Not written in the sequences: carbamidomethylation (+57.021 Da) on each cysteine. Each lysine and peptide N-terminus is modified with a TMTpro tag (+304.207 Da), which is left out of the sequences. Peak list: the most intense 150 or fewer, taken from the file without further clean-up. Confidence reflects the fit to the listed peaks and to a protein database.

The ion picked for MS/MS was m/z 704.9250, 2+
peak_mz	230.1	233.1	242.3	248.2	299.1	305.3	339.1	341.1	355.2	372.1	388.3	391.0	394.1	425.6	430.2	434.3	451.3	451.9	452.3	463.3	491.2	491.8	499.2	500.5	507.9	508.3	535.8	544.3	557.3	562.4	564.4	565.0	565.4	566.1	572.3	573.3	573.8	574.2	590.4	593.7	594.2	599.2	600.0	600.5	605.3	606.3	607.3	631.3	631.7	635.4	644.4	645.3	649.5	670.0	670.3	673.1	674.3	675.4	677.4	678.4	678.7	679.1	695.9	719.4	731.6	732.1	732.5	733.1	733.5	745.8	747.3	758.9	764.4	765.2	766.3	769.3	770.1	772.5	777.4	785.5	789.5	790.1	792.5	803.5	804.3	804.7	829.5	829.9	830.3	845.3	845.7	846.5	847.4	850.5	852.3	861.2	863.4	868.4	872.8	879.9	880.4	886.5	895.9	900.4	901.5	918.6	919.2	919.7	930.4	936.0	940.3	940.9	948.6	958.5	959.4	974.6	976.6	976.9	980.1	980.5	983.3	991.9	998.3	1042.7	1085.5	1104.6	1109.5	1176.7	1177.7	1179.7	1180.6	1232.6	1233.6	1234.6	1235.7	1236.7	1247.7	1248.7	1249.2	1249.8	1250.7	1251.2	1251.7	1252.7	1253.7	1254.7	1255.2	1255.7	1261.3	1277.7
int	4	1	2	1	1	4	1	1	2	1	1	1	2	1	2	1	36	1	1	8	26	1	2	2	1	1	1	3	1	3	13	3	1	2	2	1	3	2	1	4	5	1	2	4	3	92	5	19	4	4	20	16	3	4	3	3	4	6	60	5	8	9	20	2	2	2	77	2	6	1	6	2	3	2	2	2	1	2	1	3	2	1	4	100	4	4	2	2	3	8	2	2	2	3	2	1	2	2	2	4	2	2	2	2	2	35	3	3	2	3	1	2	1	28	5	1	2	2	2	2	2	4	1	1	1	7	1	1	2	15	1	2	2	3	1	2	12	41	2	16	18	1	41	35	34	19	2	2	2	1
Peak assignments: 803.5 [y5]; 606.3 [b2]; 732.5 [y4]; 677.4 [b3]; 451.3 [y1]; 918.6 [y6]; 958.5 [b6]; 491.2 [b1]; 695.9 [precursor-H2O++]; 564.4 [y2]; 845.3 [b5]; 463.3 [a1]; 959.4 [b6 isotope]; 607.3 [b2 isotope]; 678.4 [b3 isotope]; 635.4 [y3]; 785.5 [y5-H2O]
Peptide call: WDAPAIK - confident
PTMs: only the fixed ones
Monoisotopic mass: 1407.8371 Da
Precursor error: -1.2 ppm
Share of listed intensity explained: 48%
Cleavages seen: 6 of 6

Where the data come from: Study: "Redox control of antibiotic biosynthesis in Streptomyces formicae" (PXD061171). Sample organism: Streptomyces formicae. Protease used: trypsin. MS/MS on Orbitrap Eclipse, fragmentation by CID. The fragment scans are low resolution (about ±0.5 m/z).